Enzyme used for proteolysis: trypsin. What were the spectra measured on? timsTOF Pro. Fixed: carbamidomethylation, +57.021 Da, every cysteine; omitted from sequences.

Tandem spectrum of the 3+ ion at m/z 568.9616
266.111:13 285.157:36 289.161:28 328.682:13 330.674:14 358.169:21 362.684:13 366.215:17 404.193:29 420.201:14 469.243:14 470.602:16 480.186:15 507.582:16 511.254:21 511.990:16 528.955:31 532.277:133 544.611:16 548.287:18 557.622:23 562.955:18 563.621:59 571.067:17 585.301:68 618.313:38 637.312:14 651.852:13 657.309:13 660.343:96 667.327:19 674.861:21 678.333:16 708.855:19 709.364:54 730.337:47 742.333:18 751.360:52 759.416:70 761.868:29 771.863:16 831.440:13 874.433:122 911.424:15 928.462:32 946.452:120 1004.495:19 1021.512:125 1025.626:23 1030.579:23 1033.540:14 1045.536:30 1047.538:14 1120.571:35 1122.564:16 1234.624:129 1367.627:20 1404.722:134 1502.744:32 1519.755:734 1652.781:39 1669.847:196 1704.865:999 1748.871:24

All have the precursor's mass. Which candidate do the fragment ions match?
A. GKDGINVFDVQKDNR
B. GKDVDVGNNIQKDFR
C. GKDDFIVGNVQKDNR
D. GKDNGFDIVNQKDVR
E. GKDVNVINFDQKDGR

GKDGINVFDVQKDNR, choice A.

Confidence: secure
Ions assigned:
m/z 289.161: y2
m/z 404.193: y3
m/z 532.277: y4
m/z 660.343: y5
m/z 330.674: y5++
m/z 759.416: y6
m/z 874.433: y7
m/z 1021.512: y8
m/z 511.254: y8++
m/z 1120.571: y9
m/z 1234.624: y10
m/z 1404.722: y12
m/z 1519.755: y13
m/z 358.169: b4
m/z 585.301: b6
m/z 831.440: b8
m/z 946.452: b9
m/z 1045.536: b10
m/z 708.855: b13++
m/z 1004.495: y8-NH3
m/z 1502.744: y13-NH3
m/z 751.360: y13-H2O++
m/z 928.462: b9-H2O
m/z 562.955: precursor-H2O+++
m/z 1704.865: precursor
m/z 285.157: int. GIN